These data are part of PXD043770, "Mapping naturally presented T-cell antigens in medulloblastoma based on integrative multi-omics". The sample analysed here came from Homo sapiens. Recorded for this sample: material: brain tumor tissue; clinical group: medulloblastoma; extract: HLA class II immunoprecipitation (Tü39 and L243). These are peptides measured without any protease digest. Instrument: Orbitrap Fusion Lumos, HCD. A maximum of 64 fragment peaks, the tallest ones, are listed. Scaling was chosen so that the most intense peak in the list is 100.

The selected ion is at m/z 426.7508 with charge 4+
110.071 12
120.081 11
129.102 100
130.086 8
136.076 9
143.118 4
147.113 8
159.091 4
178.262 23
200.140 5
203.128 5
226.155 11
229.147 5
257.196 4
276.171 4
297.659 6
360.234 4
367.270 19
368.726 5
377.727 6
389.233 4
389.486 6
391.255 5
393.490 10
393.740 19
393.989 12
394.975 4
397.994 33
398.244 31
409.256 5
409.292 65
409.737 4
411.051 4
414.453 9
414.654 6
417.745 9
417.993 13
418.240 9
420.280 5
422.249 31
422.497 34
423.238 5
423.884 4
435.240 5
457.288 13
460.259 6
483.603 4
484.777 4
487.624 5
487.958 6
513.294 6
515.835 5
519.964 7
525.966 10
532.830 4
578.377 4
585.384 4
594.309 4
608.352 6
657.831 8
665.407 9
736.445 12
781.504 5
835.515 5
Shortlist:
1) DHRGKFKVASFRKK, probability 90%
Modifications: none | Formula: C77H126N26O18 | Precursor error: -0.1 ppm | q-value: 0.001 | Species: Homo sapiens | Order not shown by the fragments: H2-K5, F6-K7, F11-K13
Fragment matches:
110.071 → Imm-H
120.081 → Imm-F
129.102 → y1-H2O
130.086 → y1-NH3
147.113 → y1
257.196 → y2-H2O
297.659 → b5++
368.726 → y6++
397.994 → y13++++
398.244 → y13++++ 13C
409.256 → y7-H2O++
422.249 → precursor-H2O++++
422.497 → precursor-NH3++++
435.240 → b7++
484.777 → b8++
519.964 → b13+++
578.377 → y4
594.309 → b5
665.407 → y5
736.445 → y6
835.515 → y7